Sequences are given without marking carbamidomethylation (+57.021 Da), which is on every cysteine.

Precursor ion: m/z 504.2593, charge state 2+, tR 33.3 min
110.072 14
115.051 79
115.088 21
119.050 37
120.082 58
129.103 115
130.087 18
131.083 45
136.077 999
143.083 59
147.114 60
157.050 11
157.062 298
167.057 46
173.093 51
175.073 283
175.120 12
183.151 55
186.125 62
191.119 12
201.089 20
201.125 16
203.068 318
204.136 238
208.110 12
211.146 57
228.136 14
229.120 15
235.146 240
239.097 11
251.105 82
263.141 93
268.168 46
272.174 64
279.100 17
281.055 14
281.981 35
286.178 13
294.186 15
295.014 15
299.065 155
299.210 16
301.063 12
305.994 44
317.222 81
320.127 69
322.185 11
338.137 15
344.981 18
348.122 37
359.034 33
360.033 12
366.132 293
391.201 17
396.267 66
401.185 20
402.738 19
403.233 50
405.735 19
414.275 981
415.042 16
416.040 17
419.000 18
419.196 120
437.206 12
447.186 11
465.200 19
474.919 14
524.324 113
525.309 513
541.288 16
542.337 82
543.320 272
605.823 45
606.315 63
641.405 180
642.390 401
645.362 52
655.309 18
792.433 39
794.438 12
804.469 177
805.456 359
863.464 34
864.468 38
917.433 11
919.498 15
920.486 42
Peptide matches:
  SDYVQ(+0.98)PLGK - 0.90
  SDYVQPLGK picked at isotope +1 - 0.10
Either deamidation, or the instrument picked a heavier isotope.
PTMs: deamidation on Q5
Bond coverage: 8 of 8
Protein: LanC-like protein 3 (LANCL3, Q6ZV70)
Position in protein: 141-149
Species: Homo sapiens
Neutral mass: 1006.504 Da
Order taken from the database: none
Matched peaks under the best match: 129.103 = y1-H2O, 130.087 = y1-NH3, 136.077 = imm(Y), 147.114 = y1, 175.073 = a2, 183.151 = internal PL-CO, 186.125 = y2-H2O, 201.125 = internal VQ(+0.98)-CO, 203.068 = b2, 204.136 = y2, 211.146 = internal PL, 229.120 = internal VQ(+0.98), 235.146 = internal YV-CO, 251.105 = internal DY-CO, 263.141 = internal YV, 268.168 = internal PLG, 279.100 = internal DY, 299.210 = y3-H2O, 317.222 = y3, 338.137 = a3, 348.122 = b3-H2O, 366.132 = b3, 396.267 = y4-H2O, 403.233 = y7(2+), 414.275 = y4, 437.206 = a4, 447.186 = b4-H2O, 465.200 = b4, 543.320 = y5, 642.390 = y6, 805.456 = y7, 920.486 = y8

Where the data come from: Sampled organism(s): Homo sapiens. Cleavage enzyme: trypsin. Fragment ions were generated by HCD.